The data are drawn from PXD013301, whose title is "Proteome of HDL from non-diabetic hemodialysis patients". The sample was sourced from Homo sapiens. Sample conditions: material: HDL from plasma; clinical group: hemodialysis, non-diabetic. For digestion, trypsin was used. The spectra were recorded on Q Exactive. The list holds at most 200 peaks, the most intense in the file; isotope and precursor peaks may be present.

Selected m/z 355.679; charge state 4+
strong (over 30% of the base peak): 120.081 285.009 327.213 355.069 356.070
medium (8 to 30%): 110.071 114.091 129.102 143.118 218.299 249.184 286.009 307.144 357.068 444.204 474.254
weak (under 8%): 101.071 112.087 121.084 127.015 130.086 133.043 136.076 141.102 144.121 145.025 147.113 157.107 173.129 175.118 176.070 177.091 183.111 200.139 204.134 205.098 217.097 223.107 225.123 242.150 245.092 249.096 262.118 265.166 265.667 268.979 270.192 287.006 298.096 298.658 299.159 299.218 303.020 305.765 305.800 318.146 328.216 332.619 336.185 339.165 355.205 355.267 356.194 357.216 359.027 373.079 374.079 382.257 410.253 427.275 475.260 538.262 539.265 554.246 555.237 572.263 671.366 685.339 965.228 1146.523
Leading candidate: RLGM[Oxidation]FNIQHC[Carbamidomethyl]K
Confidence: confident, 99%
Modified residues: oxidation on M4 and carbamidomethylation on C10 | Elemental formula: C60H98N20O16S2 | Theoretical neutral mass: 1418.6911 Da | From protein: Alpha-1-antitrypsin (SERPINA1, P01009) | Location: 247-257 | Observed mass: 1418.687 Da | Residues whose order the peaks leave open: R1-L2, F5-N6
Peak labels: 101.071 [imm. Q] | 110.071 [imm. H] | 112.087 [imm. R-NH3] | 120.081 [imm. F] | 121.084 [imm. F isotope] | 129.102 [y1-H2O] | 130.086 [y1-NH3] | 133.043 [imm. C(cam)] | 147.113 [y1] | 242.150 [int. IQ] | 262.118 [int. FN] | 270.192 [b2] | 298.096 [int. HC[Carbamidomethyl]] | 299.218 [a3] | 307.144 [y2] | 318.146 [int. LGM[Oxidation]] | 327.213 [b3] | 328.216 [b3 isotope] | 356.194 [int. NIQ] | 410.253 [b4-CH4SO] | 444.204 [y3] | 474.254 [b4] | 475.260 [b4 isotope] | 555.237 [y4-NH3] | 572.263 [y4] | 671.366 [b6-CH4SO] | 685.339 [y5]